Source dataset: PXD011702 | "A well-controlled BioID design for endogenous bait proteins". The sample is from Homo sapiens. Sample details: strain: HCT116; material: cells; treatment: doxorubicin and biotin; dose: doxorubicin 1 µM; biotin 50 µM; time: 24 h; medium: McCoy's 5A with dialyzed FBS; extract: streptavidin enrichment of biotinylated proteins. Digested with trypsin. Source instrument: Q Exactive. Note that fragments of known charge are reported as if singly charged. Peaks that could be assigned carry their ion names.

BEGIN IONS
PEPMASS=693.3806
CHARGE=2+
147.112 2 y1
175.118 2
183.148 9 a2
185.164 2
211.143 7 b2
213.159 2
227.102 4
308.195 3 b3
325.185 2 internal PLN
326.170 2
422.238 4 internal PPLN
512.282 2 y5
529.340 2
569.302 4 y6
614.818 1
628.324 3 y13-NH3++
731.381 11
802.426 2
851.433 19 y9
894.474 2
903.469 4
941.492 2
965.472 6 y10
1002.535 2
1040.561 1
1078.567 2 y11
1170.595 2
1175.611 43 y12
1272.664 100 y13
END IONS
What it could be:
1. IPPLNPGQGPGPNK - 99%
Precursor error: +0.3 ppm | Explained intensity: 84% | Bonds covered: 8 of 13 | Source protein: pre-mRNA 3' end processing protein WDR33 (WDR33, Q9C0J8) | Measured neutral mass: 1384.747 Da | Residues the ladder does not order: P6-Q8, P10-N13